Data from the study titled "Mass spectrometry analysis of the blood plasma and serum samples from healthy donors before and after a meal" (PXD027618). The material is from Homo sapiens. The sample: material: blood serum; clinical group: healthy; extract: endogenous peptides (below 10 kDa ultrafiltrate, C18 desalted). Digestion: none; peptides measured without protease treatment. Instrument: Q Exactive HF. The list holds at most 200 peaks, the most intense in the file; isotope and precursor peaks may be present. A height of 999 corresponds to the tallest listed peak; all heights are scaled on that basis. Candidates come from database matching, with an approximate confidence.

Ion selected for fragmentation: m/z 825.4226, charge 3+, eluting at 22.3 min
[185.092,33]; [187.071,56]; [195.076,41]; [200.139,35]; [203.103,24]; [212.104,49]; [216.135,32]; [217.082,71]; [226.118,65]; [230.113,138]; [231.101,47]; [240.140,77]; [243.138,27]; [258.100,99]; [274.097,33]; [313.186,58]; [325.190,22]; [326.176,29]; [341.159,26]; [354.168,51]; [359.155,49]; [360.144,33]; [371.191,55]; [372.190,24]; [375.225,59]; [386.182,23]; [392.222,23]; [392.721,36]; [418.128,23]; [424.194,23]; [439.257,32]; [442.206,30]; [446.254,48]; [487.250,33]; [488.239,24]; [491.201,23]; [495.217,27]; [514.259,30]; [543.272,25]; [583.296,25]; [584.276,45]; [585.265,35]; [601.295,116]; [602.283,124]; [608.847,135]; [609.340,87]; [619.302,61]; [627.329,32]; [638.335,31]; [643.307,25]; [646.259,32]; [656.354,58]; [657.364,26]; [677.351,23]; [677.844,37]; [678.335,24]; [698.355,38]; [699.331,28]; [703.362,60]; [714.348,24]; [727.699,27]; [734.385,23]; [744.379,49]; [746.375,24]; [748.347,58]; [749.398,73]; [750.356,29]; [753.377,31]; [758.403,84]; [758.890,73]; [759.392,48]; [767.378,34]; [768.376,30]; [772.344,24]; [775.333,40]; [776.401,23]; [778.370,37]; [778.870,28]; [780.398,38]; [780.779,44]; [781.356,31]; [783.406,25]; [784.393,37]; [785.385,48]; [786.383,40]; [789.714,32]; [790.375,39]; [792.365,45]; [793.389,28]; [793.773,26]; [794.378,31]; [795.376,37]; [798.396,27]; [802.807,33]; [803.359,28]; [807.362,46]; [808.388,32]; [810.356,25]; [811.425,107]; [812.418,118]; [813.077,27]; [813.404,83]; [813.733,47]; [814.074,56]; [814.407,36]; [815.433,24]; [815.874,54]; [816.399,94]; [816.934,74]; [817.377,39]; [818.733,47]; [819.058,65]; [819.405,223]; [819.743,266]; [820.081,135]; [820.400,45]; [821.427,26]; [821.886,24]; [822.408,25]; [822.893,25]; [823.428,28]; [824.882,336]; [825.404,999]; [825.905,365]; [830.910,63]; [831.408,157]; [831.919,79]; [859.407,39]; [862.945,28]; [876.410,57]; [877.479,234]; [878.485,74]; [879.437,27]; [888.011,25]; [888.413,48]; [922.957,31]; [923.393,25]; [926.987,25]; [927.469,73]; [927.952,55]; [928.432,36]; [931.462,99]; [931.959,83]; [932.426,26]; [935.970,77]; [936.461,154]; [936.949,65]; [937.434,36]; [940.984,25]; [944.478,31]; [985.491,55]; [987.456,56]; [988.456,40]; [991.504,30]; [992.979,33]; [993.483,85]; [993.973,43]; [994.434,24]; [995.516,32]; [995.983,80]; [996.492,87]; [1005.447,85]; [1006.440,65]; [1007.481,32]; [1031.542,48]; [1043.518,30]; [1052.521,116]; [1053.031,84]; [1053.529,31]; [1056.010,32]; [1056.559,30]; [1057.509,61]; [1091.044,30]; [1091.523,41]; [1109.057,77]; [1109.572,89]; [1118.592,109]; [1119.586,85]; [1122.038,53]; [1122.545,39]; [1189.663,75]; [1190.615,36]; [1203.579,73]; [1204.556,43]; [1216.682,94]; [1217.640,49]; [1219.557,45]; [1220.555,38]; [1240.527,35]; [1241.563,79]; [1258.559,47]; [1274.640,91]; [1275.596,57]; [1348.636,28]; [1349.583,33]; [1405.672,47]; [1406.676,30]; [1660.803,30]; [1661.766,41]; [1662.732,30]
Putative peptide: QEILESEEKGDPNKPSGFRSVK (good)
PTMs: none
Chemical formula: C106H172N30O38
Matched intensity: 21%
Protein match: PDZ and LIM domain protein 1 (PDLIM1, O00151)
Residues: 220-241
Neutral mass: 2473.246 Da
Order not shown by the fragments: Q1-E2, S6-E7, E8-D11, P12-K14, P15-F18, R19-K22
Peak assignments: 877.479 = y8 | 1216.682 = y11 | 608.847 = y11^2 | 823.428 = y15^2 | 931.462 = y17^2 | 995.983 = y18^2 | 1052.521 = y19^2 | 1109.057 = y20^2 | 371.191 = b3 | 1258.559 = b11 | 993.483 = b18^2 | 879.437 = y16-NH3^2 | 922.957 = y17-NH3^2 | 987.456 = y18-NH3^2 | 1043.518 = y19-H2O^2 | 354.168 = b3-NH3 | 1241.563 = b11-NH3 | 790.375 = b14-H2O^2 | 230.113 = a2 | 819.405 = p-H2O^3 | 313.186 = internal KPS | 819.743 = p-H2O^3 M+1 | 820.081 = p-H2O^3 M+2 | 878.485 = y8 M+1 | 931.959 = y17^2 M+1 | 996.492 = y18^2 M+1 | 1053.031 = y19^2 M+1 | 1053.529 = y19^2 M+2